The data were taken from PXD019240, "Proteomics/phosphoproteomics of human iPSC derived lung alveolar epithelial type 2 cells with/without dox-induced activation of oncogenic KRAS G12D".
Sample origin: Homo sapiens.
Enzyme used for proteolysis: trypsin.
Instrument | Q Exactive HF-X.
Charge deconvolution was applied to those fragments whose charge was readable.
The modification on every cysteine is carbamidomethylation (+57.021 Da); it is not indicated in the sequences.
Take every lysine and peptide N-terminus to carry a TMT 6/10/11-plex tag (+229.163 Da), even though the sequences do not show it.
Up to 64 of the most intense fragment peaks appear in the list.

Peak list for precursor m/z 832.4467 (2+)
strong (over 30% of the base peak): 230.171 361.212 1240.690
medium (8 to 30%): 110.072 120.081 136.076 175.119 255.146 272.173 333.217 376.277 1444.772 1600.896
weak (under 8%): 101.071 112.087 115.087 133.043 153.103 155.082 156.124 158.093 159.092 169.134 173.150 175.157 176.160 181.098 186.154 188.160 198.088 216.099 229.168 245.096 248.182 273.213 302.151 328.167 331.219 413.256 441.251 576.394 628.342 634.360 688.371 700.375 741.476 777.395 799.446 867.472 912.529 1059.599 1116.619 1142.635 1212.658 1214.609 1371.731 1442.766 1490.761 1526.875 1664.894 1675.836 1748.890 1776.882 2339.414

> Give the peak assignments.
mz,ion
175.119,y(1) +R
272.173,y(2) +P
700.375,y(6)
799.446,y(7) +V
912.529,y(8) +I
1059.599,y(9) +F
361.212,b(1) +M
158.093,y(1)-NH3
255.146,y(2)-NH3
1142.635,y(10)-CH4SO
688.371,b(4)-CH4SO
333.217,a(1)
112.087,immonium R-NH3
120.081,immonium F
230.171,whole tag

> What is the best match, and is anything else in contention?
* MPM(ox)FIVNTNVPR | 98%

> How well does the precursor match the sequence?
The theoretical m/z is 832.4467, which gives an error of 0.0 ppm.

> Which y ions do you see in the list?
y1, y2, y6, y7, y8 and y9.

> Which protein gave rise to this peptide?
Macrophage migration inhibitory factor (MIF, P14174), residues 1 to 12.

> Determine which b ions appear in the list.
b1.